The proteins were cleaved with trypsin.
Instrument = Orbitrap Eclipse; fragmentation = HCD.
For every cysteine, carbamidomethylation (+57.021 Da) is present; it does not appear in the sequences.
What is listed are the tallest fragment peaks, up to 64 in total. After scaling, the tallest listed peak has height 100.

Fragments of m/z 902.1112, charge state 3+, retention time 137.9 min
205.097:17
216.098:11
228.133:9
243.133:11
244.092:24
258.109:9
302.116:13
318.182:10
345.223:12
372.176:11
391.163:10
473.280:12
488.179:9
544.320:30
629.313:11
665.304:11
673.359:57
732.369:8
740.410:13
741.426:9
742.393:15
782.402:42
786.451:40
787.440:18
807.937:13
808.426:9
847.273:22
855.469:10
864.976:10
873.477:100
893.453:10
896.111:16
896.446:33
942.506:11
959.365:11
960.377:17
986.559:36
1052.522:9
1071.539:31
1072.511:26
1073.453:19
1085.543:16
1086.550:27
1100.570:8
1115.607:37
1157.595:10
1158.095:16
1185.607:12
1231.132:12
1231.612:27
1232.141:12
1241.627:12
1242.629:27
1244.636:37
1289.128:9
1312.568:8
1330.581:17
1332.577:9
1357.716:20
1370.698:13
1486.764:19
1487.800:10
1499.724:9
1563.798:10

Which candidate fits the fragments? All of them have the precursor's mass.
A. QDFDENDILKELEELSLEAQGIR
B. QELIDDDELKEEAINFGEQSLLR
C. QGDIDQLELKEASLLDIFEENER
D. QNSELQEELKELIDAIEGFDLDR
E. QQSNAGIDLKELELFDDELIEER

Best fit: A
Matched b and y ion counts: 16 for A, 1 for B, 0 for C, 1 for D and 0 for E.

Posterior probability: 0.99
Labelled peaks:
y_3 345.223
y_4 473.280
y_5 544.320
y_6 673.359
y_7 786.451
y_8 873.477
y_9 986.559
y_10 1115.607
y_11 1244.636
y_12 1357.716
y_13 1486.764
y_14(2+) 807.937
y_20(2+) 1157.595
y_21(2+) 1231.132
b_2 244.092
b_3 391.163
y_8-H2O 855.469
b_4-H2O 488.179
b_7-NH3 847.273
b_8-H2O 959.365
b_8-NH3 960.377
b_9-NH3 1073.453
b_11-NH3 1330.581
b_11-H2O(2+) 665.304
b_18-NH3(2+) 1072.511
a_2 216.098
precursor-H2O(3+) 896.111
precursor-NH3(3+) 896.446
int EL 243.133
int ELE 372.176
y_20(2+) isotope 1158.095